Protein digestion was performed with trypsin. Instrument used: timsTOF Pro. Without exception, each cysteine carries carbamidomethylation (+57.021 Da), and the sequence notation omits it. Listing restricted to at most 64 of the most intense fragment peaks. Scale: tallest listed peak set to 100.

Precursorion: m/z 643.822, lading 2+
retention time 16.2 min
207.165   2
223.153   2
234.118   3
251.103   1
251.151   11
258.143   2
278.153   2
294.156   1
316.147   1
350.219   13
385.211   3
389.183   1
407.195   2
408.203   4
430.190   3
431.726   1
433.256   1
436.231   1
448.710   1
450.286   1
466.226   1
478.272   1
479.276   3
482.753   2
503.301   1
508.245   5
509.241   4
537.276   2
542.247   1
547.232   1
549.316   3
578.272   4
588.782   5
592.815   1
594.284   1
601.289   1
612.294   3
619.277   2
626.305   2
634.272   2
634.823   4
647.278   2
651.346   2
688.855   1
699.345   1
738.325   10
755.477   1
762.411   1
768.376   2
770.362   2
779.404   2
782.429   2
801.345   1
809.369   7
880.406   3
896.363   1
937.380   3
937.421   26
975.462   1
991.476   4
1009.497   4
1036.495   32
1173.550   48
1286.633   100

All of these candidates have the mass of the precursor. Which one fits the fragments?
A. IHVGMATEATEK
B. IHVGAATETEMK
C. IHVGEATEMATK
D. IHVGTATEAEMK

B: IHVGAATETEMK. The b and y ions that match come to 6 for A, 15 for B, 6 for C and 9 for D.

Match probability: 99%
Explained peaks: 223.153 -> a2 | 251.151 -> b2 | 278.153 -> y2 | 294.156 -> HVG internal | 350.219 -> b3 | 389.183 -> y3-H2O | 407.195 -> y3 | 431.726 -> b9-H2O 2+ | 478.272 -> b5 | 508.245 -> y4 | 549.316 -> b6 | 578.272 -> y11-H2O 2+ | 619.277 -> y5-H2O | 634.823 -> prec-H2O 2+ | 738.325 -> y6 | 779.404 -> b8 | 809.369 -> y7 | 880.406 -> y8 | 937.421 -> y9 | 991.476 -> b10-H2O | 1009.497 -> b10 | 1036.495 -> y10 | 1173.550 -> y11 | 1286.633 -> prec